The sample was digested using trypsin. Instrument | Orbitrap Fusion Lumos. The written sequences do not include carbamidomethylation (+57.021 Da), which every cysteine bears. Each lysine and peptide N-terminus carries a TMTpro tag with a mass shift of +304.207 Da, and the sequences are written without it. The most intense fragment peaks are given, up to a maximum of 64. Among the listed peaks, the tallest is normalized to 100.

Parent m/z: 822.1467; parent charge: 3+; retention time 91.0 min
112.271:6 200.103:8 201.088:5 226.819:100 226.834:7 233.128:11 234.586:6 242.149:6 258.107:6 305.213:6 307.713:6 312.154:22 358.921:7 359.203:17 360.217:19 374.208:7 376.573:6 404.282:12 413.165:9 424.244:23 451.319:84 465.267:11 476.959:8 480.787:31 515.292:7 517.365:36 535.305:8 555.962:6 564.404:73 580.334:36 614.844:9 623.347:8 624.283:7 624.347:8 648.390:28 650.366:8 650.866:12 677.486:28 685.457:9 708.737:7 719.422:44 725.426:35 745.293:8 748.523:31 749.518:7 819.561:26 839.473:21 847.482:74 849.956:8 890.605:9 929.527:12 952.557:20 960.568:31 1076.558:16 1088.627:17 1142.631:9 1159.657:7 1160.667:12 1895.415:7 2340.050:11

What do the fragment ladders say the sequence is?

The precursor sits at m/z 822.1467 with charge 3+, so the neutral mass is 2463.418 Da.

The y ions, taken from the C-terminus, build up from water plus a proton (19.018):
y1 451.319: +432.301 = K(+304.21)
y2 564.404: +113.085 = L/I
y3 677.486: +113.082 = L/I
y4 748.523: +71.037 = A
y5 819.561: +71.038 = A
y6 890.605: +71.044 = A
From the end of the y ladder to the whole peptide (MH+): 1573.82 = residues not identified by this step

The b series is read from the N-terminus and starts from a proton (1.007):
b2 535.305: +534.298 = a gap (could be E + T, or M + V, after taking off the terminal +304.21, in either order)
b3 648.390: +113.085 = L/I
b4 719.422: +71.032 = A
b5 847.482: +128.060 = Q
b6 960.568: +113.086 = L/I
b7 1088.627: +128.059 = Q
b8 1159.657: +71.030 = A

From b 1159.657, y 890.605 and the neutral mass: 415.17 = residues not identified by this step

Reading, N- to C-terminus: (534.298 Da)LAQLQA(415.17 Da)AAALLK (unresolved stretches are given as masses). Any L could be I.

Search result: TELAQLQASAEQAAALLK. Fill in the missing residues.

534.298: (tmtpro)-TE, 534.297 by calculation
415.17: SAEQ, 415.170 by calculation
Calculated mass 2463.419 Da; observed 2463.418 Da.

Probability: 0.99
Assignments: y1 (451.319); b5 (847.482); y2 (564.404); b4 (719.422); b6 (960.568); y4 (748.523); y3 (677.486); b3 (648.390); y5 (819.561); b7 (1088.627); y6 (890.605); b8-NH3 (1142.631); int. AQ (200.103); b2 (535.305); b8 (1159.657); int. EQ (258.107); int. QL (242.149); cleaved tag (305.213); int. AE (201.088)
Further peaks fit a co-eluting peptide: VLPAEDMPYLADGTPVDM(ox)VLNPLGVPSR, 4+, precursor 822.43. Ions: y3 (359.203); y5 (515.292); b2 (517.365); b4 (685.457); y7 (725.426); y8 (839.473); b6 (929.527); y9 (952.557)